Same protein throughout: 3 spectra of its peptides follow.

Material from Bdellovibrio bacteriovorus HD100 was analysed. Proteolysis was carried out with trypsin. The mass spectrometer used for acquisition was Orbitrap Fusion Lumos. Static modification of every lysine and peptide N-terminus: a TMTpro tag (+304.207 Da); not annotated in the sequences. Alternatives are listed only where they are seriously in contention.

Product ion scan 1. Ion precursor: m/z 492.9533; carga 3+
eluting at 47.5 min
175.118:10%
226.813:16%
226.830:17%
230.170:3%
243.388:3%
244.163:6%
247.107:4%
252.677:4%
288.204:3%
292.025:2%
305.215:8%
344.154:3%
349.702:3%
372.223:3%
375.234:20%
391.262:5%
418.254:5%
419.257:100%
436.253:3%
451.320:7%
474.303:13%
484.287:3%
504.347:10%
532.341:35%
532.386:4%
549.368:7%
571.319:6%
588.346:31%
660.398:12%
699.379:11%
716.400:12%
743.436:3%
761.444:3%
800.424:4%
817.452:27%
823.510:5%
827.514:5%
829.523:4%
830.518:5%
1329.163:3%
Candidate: NIQTQNVSLR
Confidence: confident, 99%
Explained peaks: 175.118 y1, 288.204 y2, 375.234 y3, 474.303 y4, 588.346 y5, 716.400 y6, 817.452 y7, 419.257 b1, 532.341 b2, 660.398 b3, 761.444 b4, 571.319 y5-NH3, 699.379 y6-NH3, 349.702 y6-H2O²⁺, 800.424 y7-NH3, 743.436 b4-H2O, 391.262 a1, 504.347 a2, 344.154 int TQN, 305.215 whole tag

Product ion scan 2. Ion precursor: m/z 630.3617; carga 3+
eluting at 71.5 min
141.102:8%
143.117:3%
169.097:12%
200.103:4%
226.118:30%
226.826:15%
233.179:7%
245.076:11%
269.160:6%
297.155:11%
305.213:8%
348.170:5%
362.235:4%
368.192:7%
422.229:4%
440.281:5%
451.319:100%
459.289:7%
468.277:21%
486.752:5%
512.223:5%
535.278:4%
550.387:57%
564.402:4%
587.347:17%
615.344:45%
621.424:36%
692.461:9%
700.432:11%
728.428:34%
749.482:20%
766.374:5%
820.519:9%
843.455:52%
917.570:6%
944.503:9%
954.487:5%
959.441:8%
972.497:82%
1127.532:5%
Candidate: YFIDEPAGAAVK
Confidence: confident, 99%
Explained peaks: 451.319 y1, 550.387 y2, 621.424 y3, 692.461 y4, 749.482 y5, 820.519 y6, 917.570 y7, 459.289 y7²⁺, 468.277 b1, 615.344 b2, 728.428 b3, 843.455 b4, 972.497 b5, 954.487 b5-H2O, 440.281 a1, 587.347 a2, 700.432 a3, 944.503 a5, 141.102 int PA-CO, 169.097 int PA, 200.103 int AGA, 226.118 int PAG, 245.076 int DE, 297.155 int PAGA, 368.192 int PAGAA, 305.213 whole tag

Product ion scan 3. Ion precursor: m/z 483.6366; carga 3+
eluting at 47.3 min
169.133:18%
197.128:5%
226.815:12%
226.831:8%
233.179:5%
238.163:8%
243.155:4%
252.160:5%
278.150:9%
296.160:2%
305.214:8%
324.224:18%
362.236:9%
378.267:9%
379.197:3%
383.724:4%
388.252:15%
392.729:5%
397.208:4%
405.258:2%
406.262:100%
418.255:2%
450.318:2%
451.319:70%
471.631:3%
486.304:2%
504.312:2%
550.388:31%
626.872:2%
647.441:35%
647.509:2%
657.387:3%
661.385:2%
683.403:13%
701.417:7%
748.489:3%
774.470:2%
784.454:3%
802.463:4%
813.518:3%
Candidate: TPPTTPVK
Confidence: confident, 99%
Explained peaks: 451.319 y1, 550.388 y2, 647.441 y3, 324.224 y3²⁺, 748.489 y4, 406.262 b1, 701.417 b4, 802.463 b5, 683.403 b4-H2O, 784.454 b5-H2O, 378.267 a1, 774.470 a5, 169.133 int PV-CO, 197.128 int PV, 278.150 int PPT-H2O, 296.160 int PPT, 397.208 int PPTT, 305.214 whole tag

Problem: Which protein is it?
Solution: Regulatory protein (phcB, Q6MIS7).

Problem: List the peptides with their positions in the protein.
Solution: NIQTQNVSLR (84-93), YFIDEPAGAAVK (281-292), TPPTTPVK (309-316).

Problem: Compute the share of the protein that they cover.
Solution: 30 of 488 residues (6%).